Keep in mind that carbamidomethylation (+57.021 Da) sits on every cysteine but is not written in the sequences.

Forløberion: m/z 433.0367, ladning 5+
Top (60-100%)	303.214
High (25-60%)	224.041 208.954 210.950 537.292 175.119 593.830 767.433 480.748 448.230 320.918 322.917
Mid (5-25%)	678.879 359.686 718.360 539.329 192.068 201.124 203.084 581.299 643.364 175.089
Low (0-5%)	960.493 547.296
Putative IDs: {"KLTEAMMAVLLELHYDKR": "confident"}
Modifications: none; Formula: C96H161N25O27S2; Monoisotopic mass: 2160.1435 Da; Mass error: +1.7 ppm; Share of listed intensity explained: 53%; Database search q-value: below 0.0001; Species: Pseudomonas putida
Annotation: 175.089 int. AM-CO, 175.119 y1, 203.084 int. AM, 303.214 y2, 359.686 y5²⁺, 480.748 y7²⁺, 537.292 y8²⁺, 581.299 y4, 593.830 y9²⁺, 643.364 y10²⁺, 678.879 y11²⁺, 718.360 y5, 960.493 y7

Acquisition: The origin of the sample is Pseudomonas putida KT2440. Digestion: trypsin. Acquisition instrument: LTQ Orbitrap XL.